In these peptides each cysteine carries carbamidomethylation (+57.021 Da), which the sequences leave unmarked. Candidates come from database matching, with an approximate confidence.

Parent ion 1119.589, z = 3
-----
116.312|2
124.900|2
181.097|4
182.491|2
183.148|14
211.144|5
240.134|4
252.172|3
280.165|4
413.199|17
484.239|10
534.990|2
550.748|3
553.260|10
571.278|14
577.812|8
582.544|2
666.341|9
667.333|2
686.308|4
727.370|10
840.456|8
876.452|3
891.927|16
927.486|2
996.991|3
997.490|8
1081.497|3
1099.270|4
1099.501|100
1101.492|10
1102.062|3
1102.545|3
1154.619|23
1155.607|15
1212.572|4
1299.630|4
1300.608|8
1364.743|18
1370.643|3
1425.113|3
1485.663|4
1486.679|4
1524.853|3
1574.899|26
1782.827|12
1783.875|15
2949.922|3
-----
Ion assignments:
686.308	y6
1099.501	y10
1212.572	y11
1299.630	y12
1370.643	y13
1485.663	y14
1782.827	y17
891.927	y17++
996.991	y19++
1102.062	y21++
240.134	b3
571.278	b6
727.370	b8
840.456	b9
927.486	b10
1154.619	b12
1364.743	b14
1574.899	b16
1081.497	y10-H2O
183.148	int(LP-CO)
211.144	int(LP)
413.199	int(PTVD)
484.239	int(PTVDA)
997.490	y19++ isotope
1486.679	y14 isotope
Suggested sequence: PAAPSFGVLSNLPLPIPTVDASIPTSQN(deam)GFGYK
Assignment confidence: very likely, 90%
Other candidates: -
Molecular formula: C155H238N36O47
Calculated mass: 3355.7340 Da
Observed mass: 3355.745 Da

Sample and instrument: Taxonomy: Homo sapiens. Conditions of this sample: fraction: 02. The proteins were cleaved with trypsin. MS/MS fragmentation: HCD.